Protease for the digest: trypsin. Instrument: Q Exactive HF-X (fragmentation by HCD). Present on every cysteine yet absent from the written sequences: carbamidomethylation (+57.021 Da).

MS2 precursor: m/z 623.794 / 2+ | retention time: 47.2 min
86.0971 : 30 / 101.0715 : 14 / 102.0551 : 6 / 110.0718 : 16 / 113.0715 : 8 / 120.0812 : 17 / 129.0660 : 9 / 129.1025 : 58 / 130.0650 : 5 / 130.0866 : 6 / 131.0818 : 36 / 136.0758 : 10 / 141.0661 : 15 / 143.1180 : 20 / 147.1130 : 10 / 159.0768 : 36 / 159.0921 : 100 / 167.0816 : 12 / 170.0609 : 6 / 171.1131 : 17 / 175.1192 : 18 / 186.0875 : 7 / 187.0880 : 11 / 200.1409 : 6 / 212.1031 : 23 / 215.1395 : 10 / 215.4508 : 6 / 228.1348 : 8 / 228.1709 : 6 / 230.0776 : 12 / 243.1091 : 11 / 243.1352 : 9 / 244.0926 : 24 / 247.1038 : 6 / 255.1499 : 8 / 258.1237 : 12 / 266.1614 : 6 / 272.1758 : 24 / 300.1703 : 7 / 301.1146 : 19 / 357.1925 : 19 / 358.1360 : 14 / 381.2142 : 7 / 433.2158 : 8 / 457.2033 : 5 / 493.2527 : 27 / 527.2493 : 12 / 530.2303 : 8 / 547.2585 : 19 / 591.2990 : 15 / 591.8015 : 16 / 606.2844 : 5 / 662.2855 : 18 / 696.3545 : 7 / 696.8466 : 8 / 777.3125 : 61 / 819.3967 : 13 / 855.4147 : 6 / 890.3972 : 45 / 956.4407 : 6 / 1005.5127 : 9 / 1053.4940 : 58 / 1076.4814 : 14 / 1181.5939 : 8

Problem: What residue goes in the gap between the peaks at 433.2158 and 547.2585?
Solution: The two peaks differ by 114.0427; this matches asparagine (N), residue mass 114.0429.

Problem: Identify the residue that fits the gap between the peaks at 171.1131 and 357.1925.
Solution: Observed difference: 186.0794. Matching residue: tryptophan (W). Residue mass: 186.0793.

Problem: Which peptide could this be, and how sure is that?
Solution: VAWLDDNGNSR
How sure: 99%

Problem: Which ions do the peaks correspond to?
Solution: immonium L/I (86.0971), a2 (143.1180), immonium W (159.0921), b2 (171.1131), y1 (175.1192), b3 (357.1925), y4 (433.2158), y5-NH3 (530.2303), y5 (547.2585), y6 (662.2855), y7 (777.3125), y8 (890.3972), y9 (1076.4814)

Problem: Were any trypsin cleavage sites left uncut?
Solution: Zero.

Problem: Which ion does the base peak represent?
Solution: The ion observed at m/z 159.0921 is immonium W. It represents the immonium ion of tryptophan.

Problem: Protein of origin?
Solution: glutamate dehydrogenase (NADP(+)) (GDH1, D8LK56), residues 148 to 158.

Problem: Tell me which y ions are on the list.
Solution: y1, y4, y5, y6, y7, y8 and y9.